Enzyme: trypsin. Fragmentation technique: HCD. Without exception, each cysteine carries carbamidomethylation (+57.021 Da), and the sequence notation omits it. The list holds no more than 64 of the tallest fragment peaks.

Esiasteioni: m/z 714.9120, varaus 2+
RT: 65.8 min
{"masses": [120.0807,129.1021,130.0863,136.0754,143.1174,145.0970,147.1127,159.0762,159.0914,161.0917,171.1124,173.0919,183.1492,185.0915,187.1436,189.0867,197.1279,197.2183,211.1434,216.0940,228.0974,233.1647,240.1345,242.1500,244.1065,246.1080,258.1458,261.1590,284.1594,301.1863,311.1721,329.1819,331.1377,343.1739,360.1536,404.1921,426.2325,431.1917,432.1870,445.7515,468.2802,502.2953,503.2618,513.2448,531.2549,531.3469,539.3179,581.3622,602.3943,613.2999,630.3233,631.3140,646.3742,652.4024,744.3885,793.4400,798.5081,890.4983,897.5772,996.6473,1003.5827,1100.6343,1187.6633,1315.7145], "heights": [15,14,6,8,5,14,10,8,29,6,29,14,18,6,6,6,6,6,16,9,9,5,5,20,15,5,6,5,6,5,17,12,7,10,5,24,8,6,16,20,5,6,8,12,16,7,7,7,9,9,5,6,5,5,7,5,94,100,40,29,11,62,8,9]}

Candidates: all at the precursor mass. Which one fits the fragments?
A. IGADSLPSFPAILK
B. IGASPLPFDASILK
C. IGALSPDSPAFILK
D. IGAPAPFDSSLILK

Which one? B, IGASPLPFDASILK.

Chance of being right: 99%
Fragment annotation: {"120.08": "imm. F", "129.10": "y_1-H2O", "130.09": "y_1-NH3", "143.12": "a_2", "147.11": "y_1", "171.11": "b_2", "242.15": "b_3", "301.19": "a_4", "311.17": "b_4-H2O", "329.18": "b_4", "360.15": "int(PFD)", "426.23": "b_5", "431.19": "int(PFDA)", "445.75": "y_8++", "502.30": "y_9++", "531.35": "y_5", "539.32": "b_6", "646.37": "y_6", "793.44": "y_7", "890.50": "y_8", "1003.58": "y_9", "1100.63": "y_10", "1187.66": "y_11", "1315.71": "y_13"}